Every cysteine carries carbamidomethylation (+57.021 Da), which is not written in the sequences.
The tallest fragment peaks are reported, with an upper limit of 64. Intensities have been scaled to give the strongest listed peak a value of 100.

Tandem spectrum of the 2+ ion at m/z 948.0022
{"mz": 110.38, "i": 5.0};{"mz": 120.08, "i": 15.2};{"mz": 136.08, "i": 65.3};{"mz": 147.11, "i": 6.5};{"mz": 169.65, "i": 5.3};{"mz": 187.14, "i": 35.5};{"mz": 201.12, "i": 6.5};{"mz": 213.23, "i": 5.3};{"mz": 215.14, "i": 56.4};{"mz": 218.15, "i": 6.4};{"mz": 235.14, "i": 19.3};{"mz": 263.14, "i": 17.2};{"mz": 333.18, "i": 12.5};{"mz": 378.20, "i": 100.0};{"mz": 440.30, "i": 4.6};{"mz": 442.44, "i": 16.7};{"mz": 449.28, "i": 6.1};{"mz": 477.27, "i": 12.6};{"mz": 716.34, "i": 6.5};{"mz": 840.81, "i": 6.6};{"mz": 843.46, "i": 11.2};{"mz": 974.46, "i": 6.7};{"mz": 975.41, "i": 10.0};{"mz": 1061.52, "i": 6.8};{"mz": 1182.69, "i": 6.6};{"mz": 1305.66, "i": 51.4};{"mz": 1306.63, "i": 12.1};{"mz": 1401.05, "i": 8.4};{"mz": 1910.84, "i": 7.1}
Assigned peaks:
147.11 → y1 +K
218.15 → y2 +A
843.46 → y9
1061.52 → y11 +SM
1305.66 → y13 +PF
215.14 → b2 +TL
378.20 → b3 +Y
477.27 → b4 +V
201.12 → y2-NH3
187.14 → a2
235.14 → internal YV-CO
263.14 → internal YV
120.08 → Imm-F
136.08 → Imm-Y
Call: TLYVIPFSMGPVGSDIAK
Certainty: fairly confident
PTMs: none; Calculated mass: 1893.9910 Da; Protein match: Phosphoenolpyruvate carboxykinase [GTP] (pckG, A0AA87NJW4); Residues: 114-131

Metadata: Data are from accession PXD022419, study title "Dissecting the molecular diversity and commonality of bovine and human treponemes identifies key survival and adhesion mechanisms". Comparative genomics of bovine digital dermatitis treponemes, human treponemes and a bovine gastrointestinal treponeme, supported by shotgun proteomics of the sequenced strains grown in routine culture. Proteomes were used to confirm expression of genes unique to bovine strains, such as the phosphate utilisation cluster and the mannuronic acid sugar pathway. The digestion used trypsin. Tandem mass spectra were obtained on Q Exactive.